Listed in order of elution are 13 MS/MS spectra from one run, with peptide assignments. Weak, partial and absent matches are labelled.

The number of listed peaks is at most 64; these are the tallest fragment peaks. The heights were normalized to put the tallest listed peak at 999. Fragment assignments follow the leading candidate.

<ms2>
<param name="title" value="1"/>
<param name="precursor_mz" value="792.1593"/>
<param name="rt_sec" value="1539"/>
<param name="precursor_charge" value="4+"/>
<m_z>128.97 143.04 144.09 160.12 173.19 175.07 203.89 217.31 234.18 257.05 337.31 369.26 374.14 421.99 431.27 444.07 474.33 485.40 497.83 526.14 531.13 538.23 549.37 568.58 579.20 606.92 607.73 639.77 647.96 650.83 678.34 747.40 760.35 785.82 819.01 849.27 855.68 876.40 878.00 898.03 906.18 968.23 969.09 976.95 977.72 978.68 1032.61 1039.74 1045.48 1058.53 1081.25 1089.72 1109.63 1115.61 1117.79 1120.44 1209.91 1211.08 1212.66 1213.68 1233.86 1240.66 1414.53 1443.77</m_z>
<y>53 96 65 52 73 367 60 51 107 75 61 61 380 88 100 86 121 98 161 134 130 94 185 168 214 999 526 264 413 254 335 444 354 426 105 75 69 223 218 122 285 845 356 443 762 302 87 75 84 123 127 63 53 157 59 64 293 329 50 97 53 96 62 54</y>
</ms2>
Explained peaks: 606.92 [y12++] | 968.23 [b19-H2O++] | 747.40 [y7+] | 976.95 [b19++] | 785.82 [y16++] | 374.14 [y7++] | 175.07 [y1+] | 678.34 [b12++] | 1209.91 [b24++] | 876.40 [y8+] | 1115.61 [y11+] | 474.33 [y9++] | 1240.66 [b11+] | 173.19 [a2+] | 1089.72 [y22++] | 369.26 [y3+] | 1109.63 [b22++] | 1212.66 [y12+]
Peptide: LSPEPVAHRRPDAPAASLSPPAAEPGHSGHR with an M+1 precursor [high, 90%]

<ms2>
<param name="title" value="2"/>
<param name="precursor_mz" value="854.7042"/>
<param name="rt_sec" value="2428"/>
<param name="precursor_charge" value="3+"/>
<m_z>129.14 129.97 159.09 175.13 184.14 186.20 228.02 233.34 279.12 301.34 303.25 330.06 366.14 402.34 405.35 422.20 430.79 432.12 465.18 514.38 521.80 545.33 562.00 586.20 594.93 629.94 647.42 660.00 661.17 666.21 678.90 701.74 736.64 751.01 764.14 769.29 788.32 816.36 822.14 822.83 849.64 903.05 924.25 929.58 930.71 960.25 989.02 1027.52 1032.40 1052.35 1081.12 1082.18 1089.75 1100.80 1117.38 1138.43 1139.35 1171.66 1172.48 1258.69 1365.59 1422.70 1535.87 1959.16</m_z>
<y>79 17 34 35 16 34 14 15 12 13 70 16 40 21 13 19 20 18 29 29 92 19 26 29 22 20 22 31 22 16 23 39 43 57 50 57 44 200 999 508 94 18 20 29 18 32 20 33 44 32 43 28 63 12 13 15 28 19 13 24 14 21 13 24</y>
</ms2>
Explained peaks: 822.14 [precursor-H3PO4+++] | 521.80 [y9-H3PO4++] | 303.25 [y2+] | 1089.75 [y20-H3PO4++] | 751.01 [y13++] | 764.14 [b22-H3PO4+++] | 1081.12 [y19++] | 366.14 [y6++] | 701.74 [y13-H3PO4++] | 175.13 [y1+] | 1027.52 [y8+] | 514.38 [y8++] | 586.20 [y10-H3PO4++] | 929.58 [y8-H3PO4+] | 465.18 [y8-H3PO4++] | 1258.69 [y11-H3PO4+] | 678.90 [y11++] | 647.42 [b13++] | 594.93 [b12-H2O++] | 402.34 [b4+] | 1422.70 [b14+] | 430.79 [y7++] | 1171.66 [y10-H3PO4+] | 545.33 [y4+] | 930.71 [y8-H3PO4+ isotope] | 1172.48 [y10-H3PO4+ isotope]
Peptide: TGKDSGNWDTSGSELS(ph)EGELEKR [very high, 98%]

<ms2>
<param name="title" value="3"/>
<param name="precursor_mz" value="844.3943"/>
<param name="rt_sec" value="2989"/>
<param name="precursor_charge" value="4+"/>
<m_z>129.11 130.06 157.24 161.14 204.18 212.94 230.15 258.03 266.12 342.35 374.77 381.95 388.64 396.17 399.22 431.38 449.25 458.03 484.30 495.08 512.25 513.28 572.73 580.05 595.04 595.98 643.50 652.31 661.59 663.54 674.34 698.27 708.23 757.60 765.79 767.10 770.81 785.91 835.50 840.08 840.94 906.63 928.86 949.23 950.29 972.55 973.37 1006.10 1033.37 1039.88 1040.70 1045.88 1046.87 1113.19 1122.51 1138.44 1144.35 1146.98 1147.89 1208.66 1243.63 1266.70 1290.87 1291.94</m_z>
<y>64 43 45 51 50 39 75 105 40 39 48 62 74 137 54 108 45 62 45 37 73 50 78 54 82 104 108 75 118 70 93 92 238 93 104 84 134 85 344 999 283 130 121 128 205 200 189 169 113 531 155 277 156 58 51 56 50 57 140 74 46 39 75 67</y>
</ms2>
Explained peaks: 840.08 [precursor-H2O++++] | 1039.88 [y29+++] | 1045.88 [y19++] | 972.55 [y18++] | 1006.10 [b20-H2O++ or y28+++] | 906.63 [y24+++] | 949.23 [y26+++] | 928.86 [y17++] | 258.03 [b2+] | 595.98 [y16+++ or y10-H2O++] | 757.60 [y13++] | 785.91 [y14++ or b15-H2O++] | 230.15 [a2+] | 1290.87 [y23++] | 1208.66 [y10+] | 512.25 [b5-NH3+] | 458.03 [y8++] | 1138.44 [b11-NH3+] | 399.22 [b4-NH3+] | 157.24 [y1-H2O+] | 1266.70 [b12-NH3+]
Peptide: QETGIAGHPTYQFSANTGPAHYMTEGHLAMR with an M+1 precursor [very high, 99%]

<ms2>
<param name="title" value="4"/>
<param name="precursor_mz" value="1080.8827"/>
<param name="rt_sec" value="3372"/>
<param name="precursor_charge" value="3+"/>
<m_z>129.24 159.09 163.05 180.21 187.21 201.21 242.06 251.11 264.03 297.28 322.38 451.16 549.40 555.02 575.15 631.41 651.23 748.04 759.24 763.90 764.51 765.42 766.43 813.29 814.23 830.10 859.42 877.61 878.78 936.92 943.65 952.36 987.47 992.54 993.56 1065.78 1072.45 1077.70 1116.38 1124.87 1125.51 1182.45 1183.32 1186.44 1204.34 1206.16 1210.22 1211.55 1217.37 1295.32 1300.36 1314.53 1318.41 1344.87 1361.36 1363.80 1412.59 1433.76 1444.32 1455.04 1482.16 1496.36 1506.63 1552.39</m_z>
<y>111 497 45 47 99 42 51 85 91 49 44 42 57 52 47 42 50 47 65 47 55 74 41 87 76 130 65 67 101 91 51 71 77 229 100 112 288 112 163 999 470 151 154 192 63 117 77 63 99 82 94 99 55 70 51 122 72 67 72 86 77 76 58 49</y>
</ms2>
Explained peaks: 1124.87 [y21++] | 992.54 [b9+] | 1186.44 [b11+] | 1182.45 [y22++] | 830.10 [y15++] | 993.56 [b9+ isotope] | 251.11 [b2+] | 1295.32 [y24++] | 877.61 [b8+] | 1204.34 [b23++] | 764.51 [b7+] | 651.23 [b6+] | 322.38 [b3+] | 451.16 [b4+]
Peptide: IHAESLLLDPPAVPKPGDNLAEENSRDEGR with an M+1 precursor [high, 90%]

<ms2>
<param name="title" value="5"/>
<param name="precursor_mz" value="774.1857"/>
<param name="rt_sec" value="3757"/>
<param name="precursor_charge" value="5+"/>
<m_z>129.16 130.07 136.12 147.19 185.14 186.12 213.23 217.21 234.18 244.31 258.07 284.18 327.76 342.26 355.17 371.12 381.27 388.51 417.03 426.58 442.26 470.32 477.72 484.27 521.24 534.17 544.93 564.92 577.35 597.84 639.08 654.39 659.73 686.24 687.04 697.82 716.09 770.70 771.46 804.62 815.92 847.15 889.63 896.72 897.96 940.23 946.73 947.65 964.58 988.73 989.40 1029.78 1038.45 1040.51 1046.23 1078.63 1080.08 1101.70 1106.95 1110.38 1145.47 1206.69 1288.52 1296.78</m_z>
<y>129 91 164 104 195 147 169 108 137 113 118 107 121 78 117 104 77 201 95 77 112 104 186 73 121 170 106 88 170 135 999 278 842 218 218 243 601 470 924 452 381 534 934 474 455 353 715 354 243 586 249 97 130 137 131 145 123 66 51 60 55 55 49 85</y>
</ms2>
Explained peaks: -
Peptide: unknown

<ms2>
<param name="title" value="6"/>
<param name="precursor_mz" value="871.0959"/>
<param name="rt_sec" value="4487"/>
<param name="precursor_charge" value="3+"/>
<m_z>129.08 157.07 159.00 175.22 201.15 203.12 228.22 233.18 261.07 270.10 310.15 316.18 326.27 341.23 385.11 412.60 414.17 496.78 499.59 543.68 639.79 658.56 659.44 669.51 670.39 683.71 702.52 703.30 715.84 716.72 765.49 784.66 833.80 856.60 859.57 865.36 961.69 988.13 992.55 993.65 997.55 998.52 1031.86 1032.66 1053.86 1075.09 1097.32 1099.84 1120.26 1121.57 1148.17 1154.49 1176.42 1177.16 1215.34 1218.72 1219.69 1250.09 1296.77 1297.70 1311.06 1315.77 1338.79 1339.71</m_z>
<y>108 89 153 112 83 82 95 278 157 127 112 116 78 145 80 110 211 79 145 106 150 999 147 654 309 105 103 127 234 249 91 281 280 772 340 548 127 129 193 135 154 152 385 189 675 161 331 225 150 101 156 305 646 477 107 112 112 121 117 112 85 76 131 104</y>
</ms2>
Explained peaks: 658.56 [y13++] | 1053.86 [y21++] | 1176.42 [y24++] | 865.36 [precursor-H2O+++] | 1097.32 [y22++] | 233.18 [a2+] | 1099.84 [b22++] | 414.17 [y4+] | 992.55 [y10+] | 261.07 [b2+] | 639.79 [b13-H2O++] | 993.65 [y10+ isotope] | 1250.09 [y25++] | 175.22 [y1+] | 1218.72 [y12+] | 1121.57 [y11+] | 157.07 [y1-H2O+] | 496.78 [y10++] | 326.27 [y3-NH3+] | 1315.77 [y13+]
Peptide: LFGTSPAAEVTPSPPEPAPALEAPAR plus a calcium ion in place of two protons (+37.947 Da), site not determined [low, 40%]

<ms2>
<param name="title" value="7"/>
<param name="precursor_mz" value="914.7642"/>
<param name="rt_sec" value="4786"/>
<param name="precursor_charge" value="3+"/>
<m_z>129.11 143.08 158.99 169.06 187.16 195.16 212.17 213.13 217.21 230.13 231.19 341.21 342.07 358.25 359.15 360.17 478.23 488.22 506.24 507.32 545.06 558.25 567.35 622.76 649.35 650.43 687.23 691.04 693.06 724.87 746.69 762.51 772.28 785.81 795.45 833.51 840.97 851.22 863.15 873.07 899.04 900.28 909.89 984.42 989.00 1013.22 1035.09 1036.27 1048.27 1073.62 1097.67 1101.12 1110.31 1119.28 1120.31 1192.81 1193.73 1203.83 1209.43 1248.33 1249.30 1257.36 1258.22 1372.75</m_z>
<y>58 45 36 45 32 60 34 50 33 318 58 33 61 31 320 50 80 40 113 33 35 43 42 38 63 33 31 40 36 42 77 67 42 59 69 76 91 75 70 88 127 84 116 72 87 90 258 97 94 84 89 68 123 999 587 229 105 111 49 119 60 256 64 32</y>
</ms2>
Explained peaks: 1119.28 [y23++] | 359.15 [b3+] | 230.13 [b2+] | 1035.09 [y21++] | 1257.36 [y25++] | 1192.81 [y24++] | 899.04 [b18++] | 1110.31 [y23-H2O++] | 1248.33 [y25-H2O++] | 506.24 [b4+] | 1203.83 [y12+] | 478.23 [a4+] | 833.51 [y8+] | 851.22 [y17++] | 762.51 [y7+] | 649.35 [y6+] | 342.07 [b3-NH3+] | 360.17 [b3+ isotope] | 213.13 [b2-NH3+] | 488.22 [b4-H2O+] | 212.17 [b2-H2O+] | 650.43 [y6+ isotope] | 341.21 [b3-H2O+] | 507.32 [b4+ isotope] | 358.25 [y3-H2O+]
Peptide: TQEFPAPAAETGAETSVALALGTDTQK plus a calcium ion in place of two protons (+37.947 Da), site not determined [low, 40%]

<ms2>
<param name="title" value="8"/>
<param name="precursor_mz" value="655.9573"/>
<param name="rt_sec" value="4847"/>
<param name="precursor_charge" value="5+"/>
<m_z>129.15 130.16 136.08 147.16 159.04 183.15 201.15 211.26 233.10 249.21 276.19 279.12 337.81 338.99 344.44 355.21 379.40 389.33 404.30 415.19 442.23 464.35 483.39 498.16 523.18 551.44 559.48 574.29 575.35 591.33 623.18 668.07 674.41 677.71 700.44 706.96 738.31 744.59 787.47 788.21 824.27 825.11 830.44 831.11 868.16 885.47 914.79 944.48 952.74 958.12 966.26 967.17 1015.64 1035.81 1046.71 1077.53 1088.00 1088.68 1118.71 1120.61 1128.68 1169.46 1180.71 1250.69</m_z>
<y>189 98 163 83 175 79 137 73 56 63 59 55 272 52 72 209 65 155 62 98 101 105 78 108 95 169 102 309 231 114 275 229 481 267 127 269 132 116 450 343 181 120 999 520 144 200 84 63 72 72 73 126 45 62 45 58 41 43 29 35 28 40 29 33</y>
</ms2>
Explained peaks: 830.44 [b21+++] | 831.11 [y21+++] | 674.41 [y6+] | 787.47 [y7+] | 788.21 [y20+++] | 337.81 [y6++] | 677.71 [b17+++] | 129.15 [y1-H2O+] | 464.35 [y4+] | 559.48 [y5-H2O+] | 523.18 [y9++] | 147.16 [y1+]
Peptide: GTRPLFLETRIPWHMGHSIEEIPIFGLK with an M+1 precursor [high, 85%]

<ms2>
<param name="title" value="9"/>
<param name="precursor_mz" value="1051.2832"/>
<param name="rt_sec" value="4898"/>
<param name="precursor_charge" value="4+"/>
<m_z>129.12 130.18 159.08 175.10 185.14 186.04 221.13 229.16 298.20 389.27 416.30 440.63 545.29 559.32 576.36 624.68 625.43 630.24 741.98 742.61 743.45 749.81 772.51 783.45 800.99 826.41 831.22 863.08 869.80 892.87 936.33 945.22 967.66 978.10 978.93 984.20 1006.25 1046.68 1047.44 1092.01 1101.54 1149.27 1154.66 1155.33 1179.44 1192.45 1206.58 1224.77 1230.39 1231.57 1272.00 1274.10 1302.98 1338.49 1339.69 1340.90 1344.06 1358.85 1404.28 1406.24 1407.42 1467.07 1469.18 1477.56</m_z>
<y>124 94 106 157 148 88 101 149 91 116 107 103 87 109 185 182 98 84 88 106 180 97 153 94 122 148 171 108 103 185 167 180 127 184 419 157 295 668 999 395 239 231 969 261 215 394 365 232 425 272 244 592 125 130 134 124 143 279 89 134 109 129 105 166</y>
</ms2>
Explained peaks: 1046.68 [precursor-H2O++++] | 1272.00 [y33+++] | 1101.54 [b29+++] | 831.22 [b22+++] | 1477.56 [y25++] | 175.10 [y1+] | 772.51 [y6+] | 1338.49 [b24++] | 1467.07 [b26++] | 1302.98 [b23++] | 389.27 [b3+] | 559.32 [a5+] | 416.30 [y3+] | 545.29 [y4+]
Peptide: KEMPTPQLSHVSESVNNSIFHQIAEQLQQQNLEQLR with an M+1 precursor [low, 50%] or KEMPTPQLSHVSESVN(deam)NSIFHQIAEQLQQQNLEQLR [very low, 15%] or KEMPTPQLSHVSESVNN(deam)SIFHQIAEQLQQQNLEQLR [very low, 10%]
The extra dalton could be deamidation or an isotope peak.

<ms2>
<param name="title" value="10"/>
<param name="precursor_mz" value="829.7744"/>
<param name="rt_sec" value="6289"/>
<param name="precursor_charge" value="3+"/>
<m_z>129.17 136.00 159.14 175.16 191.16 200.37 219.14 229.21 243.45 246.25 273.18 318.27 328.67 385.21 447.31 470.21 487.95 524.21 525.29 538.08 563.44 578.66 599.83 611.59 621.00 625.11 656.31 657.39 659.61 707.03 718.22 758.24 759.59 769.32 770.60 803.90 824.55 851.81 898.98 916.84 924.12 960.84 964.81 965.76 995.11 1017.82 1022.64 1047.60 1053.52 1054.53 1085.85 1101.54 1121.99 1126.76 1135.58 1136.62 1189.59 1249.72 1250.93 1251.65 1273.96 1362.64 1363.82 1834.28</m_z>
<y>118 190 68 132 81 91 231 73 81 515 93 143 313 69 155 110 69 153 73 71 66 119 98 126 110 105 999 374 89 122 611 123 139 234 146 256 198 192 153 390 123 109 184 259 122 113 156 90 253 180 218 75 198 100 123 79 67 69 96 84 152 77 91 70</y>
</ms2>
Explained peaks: 656.31 [y6+] | 718.22 [y13++] | 246.25 [y2+] | 916.84 [b16++] | 657.39 [y6+ isotope] | 328.67 [y6++] | 803.90 [b14++] | 1053.52 [b9+] | 219.14 [b2+] | 1085.85 [y19++] | 1121.99 [b20++] | 964.81 [y17++] | 1054.53 [b9+ isotope] | 447.31 [b4+] | 318.27 [b3+] | 175.16 [y1+] | 1135.58 [y20++] | 191.16 [a2+] | 1362.64 [b12+] | 229.21 [y2-NH3+] | 385.21 [y7++] | 1249.72 [b11+] | 563.44 [y10++]
Peptide: FAVELNELDPVLKDLLPPTDAR, carrying a sodium ion in place of a proton (+21.982 Da) at an undetermined site [high, 90%]

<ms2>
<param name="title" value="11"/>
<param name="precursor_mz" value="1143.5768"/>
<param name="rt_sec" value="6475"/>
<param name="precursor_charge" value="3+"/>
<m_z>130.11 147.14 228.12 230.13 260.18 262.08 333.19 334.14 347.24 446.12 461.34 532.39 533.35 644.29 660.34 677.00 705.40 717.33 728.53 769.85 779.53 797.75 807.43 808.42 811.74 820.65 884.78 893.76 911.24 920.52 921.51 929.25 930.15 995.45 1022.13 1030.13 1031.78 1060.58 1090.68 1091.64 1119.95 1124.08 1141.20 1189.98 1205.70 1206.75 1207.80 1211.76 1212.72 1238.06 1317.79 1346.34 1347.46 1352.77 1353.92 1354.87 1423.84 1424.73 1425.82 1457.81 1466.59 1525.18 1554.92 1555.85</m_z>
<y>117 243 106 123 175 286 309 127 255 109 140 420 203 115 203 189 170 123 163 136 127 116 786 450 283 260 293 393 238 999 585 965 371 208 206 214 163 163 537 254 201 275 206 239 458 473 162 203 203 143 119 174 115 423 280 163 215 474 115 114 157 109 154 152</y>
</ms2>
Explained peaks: 920.52 [y8+] | 929.25 [b16++] | 807.43 [y7+] | 921.51 [y8+ isotope] | 1090.68 [y10+] | 1205.70 [y11+] | 808.42 [y7+ isotope] | 1352.77 [y12+] | 532.39 [y5+] | 893.76 [b15++] | 333.19 [b3+] | 262.08 [b2+] | 1353.92 [y12+ isotope] | 347.24 [y3+] | 1091.64 [y10+ isotope] | 147.14 [y1+] | 1423.84 [y13+] | 660.34 [y6+] | 1211.76 [b10+] | 677.00 [y12++] | 260.18 [y2+] | 705.40 [b6-NH3+] | 728.53 [b12++] | 130.11 [y1-NH3+]
Peptide: NFAFLEFRSVDETTQAM(ox)AFDGIIFQGQSLK with an M+2 precursor [moderate, 80%] or NFAFLEFRSVDETTQ(deam)AM(ox)AFDGIIFQGQSLK with an M+1 precursor [very low, 5%]
The extra dalton could be deamidation or an isotope peak.

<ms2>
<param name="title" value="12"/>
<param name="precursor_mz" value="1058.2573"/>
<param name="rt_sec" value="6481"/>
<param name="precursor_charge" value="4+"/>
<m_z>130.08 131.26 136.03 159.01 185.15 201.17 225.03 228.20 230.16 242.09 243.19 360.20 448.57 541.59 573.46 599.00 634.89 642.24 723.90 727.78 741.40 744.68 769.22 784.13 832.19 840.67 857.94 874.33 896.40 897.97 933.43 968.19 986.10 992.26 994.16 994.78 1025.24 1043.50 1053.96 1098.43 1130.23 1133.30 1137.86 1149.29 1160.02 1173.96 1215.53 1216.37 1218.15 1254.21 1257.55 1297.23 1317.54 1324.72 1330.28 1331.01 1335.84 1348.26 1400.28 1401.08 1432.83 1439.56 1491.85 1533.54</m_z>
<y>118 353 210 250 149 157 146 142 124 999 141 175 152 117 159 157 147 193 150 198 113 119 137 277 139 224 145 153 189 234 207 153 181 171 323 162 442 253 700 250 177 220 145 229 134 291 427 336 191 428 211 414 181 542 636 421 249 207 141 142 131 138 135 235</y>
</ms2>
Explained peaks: 242.09 [b2+] | 1330.28 [y36+++] | 1215.53 [y33+++ or b11-NH3+] | 784.13 [y15++] | 159.01 [imm(W)] | 1335.84 [y24++] | 1149.29 [y21++] | 840.67 [y16++] | 933.43 [y17++ or y25+++] | 896.40 [y8+] | 599.00 [y11++] | 225.03 [b2-NH3+] | 228.20 [y2-H2O+]
Peptide: LQTQDGSEFLLQAKDEEEMNGWLEAVANSVAEHAEIAR with an M+1 precursor [low, 40%] or LQTQDGSEFLLQAKDEEEMN(deam)GWLEAVANSVAEHAEIAR [very low, 20%] or LQTQDGSEFLLQAKDEEEMNGWLEAVAN(deam)SVAEHAEIAR [very low, 5%]

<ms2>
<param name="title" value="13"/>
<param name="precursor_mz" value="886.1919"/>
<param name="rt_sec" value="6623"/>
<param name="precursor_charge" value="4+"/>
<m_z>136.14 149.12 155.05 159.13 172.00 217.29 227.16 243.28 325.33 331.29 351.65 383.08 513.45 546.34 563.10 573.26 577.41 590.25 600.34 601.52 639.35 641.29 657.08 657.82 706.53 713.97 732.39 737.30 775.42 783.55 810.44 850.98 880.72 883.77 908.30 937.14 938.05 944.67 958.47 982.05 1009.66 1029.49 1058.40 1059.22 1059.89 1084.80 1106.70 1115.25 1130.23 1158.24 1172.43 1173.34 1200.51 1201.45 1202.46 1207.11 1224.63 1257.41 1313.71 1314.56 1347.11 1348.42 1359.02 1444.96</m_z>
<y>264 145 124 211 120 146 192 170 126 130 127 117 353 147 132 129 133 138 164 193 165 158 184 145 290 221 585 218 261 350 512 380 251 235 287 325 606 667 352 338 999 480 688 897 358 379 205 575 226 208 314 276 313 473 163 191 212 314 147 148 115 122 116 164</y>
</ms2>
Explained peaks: 1058.40 [y17++] | 944.67 [y15++] | 732.39 [b7+] | 1115.25 [y18++] | 1029.49 [b10+] | 958.47 [b9+] | 1257.41 [y21++] | 1172.43 [y19++] | 1200.51 [y20++] | 136.14 [imm(Y)] | 1130.23 [y29+++] | 1314.56 [b13+ isotope] | 1313.71 [b13+] | 331.29 [y3+] | 155.05 [b2+] | 1348.42 [y23-H2O++]
Peptide: PGLTSFEPEALGNLVEGMDFHRFYFENLLAK [high, 90%]

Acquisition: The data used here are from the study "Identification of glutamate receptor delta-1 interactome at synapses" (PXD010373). The sample material stems from Mus musculus. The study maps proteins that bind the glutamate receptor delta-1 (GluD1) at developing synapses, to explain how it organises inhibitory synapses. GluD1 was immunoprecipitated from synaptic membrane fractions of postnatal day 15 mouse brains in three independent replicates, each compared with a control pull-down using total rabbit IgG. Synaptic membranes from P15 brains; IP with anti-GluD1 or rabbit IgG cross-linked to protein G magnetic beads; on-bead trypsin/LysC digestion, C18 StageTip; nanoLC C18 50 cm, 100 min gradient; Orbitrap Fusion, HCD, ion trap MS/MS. Digestion was done with trypsin. Acquisition: HCD on Orbitrap Fusion Lumos. Expect fragment mass errors of up to 0.5 m/z.